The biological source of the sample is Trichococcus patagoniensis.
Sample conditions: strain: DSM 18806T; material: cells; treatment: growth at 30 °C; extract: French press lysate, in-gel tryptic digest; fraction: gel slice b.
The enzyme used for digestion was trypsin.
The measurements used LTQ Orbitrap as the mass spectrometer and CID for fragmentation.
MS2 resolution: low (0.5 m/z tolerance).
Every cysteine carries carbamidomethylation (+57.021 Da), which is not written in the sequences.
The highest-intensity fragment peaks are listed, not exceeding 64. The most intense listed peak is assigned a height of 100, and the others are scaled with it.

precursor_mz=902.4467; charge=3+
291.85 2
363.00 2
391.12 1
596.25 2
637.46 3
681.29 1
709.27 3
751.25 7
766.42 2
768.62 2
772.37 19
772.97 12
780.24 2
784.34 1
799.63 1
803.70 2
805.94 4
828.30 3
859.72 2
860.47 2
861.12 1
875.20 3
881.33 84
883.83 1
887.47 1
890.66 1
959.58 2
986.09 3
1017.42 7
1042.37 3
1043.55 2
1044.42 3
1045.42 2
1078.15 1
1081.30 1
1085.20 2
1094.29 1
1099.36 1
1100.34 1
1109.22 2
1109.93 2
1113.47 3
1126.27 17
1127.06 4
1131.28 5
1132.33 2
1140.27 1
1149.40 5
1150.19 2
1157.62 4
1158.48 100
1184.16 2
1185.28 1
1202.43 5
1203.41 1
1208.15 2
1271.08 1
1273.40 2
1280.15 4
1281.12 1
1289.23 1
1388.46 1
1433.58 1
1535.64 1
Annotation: b(3) = 291.85, a(4) = 363.00, y(11) 2+ = 637.46, y(21) 3+ = 772.37, y(6) = 828.30, y(8) = 1044.42, y(8) isotope = 1045.42, y(9)-H2O = 1113.47, y(9) = 1131.28, y(9) isotope = 1132.33, y(21) 2+ = 1158.48, y(10) = 1202.43, y(10) isotope = 1203.41, y(11) = 1273.40
Shortlist:
- AGYVPGKDVVLAM[Oxidation]DAASSEFYNKEK, probability 0.99
Modified residues: oxidation on M13
Chemical formula: C120H185N29O40S
Theoretical neutral mass: 2704.3054 Da
Precursor error: +4.7 ppm
Explained intensity: 42%
Source protein: Enolase (eno, A0A2T5IN80)
Protein positions: 229-253
Organism: Trichococcus patagoniensis
Measured neutral mass: 2704.318 Da
Order not shown by the fragments: A1-Y3, P5-D14, S18-E19, F20-K25